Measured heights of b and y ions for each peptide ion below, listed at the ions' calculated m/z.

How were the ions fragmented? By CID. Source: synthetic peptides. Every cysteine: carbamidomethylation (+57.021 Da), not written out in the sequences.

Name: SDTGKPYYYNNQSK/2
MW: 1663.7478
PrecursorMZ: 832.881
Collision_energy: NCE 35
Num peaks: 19
361.135 2 b4
476.246 1 y4
489.230 4 b5
590.289 4 y5
652.817 5 y10++
681.328 2 y11++
731.852 46 y12++
749.346 3 b7
753.353 8 y6
789.365 1 y13++
912.410 4 b8
916.416 7 y7
1075.473 3 b9
1079.479 3 y8
1176.532 100 y9
1189.516 1 b10
1303.559 1 b11
1304.627 1 y10
1431.618 2 b12

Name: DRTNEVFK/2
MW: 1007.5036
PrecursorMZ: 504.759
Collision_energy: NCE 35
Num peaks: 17
147.113 4 y1
244.117 1 b4++
272.135 1 b2
294.181 24 y2
308.638 1 b5++
358.172 2 b6++
373.183 1 b3
393.250 15 y3
431.706 2 b7++
447.246 100 y7++
487.226 15 b4
522.292 2 y4
616.269 35 b5
636.335 2 y5
715.337 62 b6
737.383 4 y6
862.405 44 b7

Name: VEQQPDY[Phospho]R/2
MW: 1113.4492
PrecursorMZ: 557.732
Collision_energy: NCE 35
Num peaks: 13
229.118 9 b2
315.618 11 y4++
357.177 16 b3
418.149 26 y2
443.676 40 y6++
485.235 30 b4
508.198 7 y7++
533.176 3 y3
630.228 100 y4
697.315 12 b6
758.287 9 y5
886.345 3 y6
940.345 1 b7

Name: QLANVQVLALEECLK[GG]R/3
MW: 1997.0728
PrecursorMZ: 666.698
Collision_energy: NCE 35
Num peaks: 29
242.150 3 b2
313.187 2 b3
345.689 4 y4++
410.211 17 y5++
417.257 30 y2
427.230 4 b4
474.732 6 y6++
526.298 2 b5
530.341 16 y3
531.274 26 y7++
566.793 22 y8++
623.335 59 y9++
654.357 2 b6
672.869 17 y10++
690.372 26 y4
736.898 100 y11++
753.425 6 b7
786.432 65 y12++
819.414 36 y5
843.454 27 y13++
866.509 2 b8
878.972 63 y14++
912.488 4 b15++
935.514 4 y15++
937.547 3 b9
948.457 36 y6
1061.541 14 y7
1132.578 10 y8
1245.662 3 y9

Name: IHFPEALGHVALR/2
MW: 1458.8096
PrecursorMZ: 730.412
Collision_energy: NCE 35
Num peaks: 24
251.150 21 b2
359.240 2 y3
398.219 46 b3
458.309 3 y4
483.280 2 y9++
531.806 3 y10++
595.367 4 y5
605.341 53 y11++
624.314 3 b5
643.356 1 b12++
652.389 12 y6
673.870 17 y12++
695.351 6 b6
765.473 5 y7
808.435 6 b7
836.510 5 y8
865.457 2 b8
965.553 3 y9
1002.516 3 b9
1062.605 100 y10
1101.584 3 b10
1172.621 1 b11
1209.674 38 y11
1285.705 3 b12

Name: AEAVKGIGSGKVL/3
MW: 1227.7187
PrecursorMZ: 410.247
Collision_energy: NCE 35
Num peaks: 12
201.087 11 b2
272.124 3 b3
280.674 2 y6++
416.287 1 y4
429.774 2 y9++
479.308 9 y10++
503.319 1 y5
514.827 100 y11++
549.319 2 b12++
560.340 3 y6
579.348 3 y12++
669.393 1 b7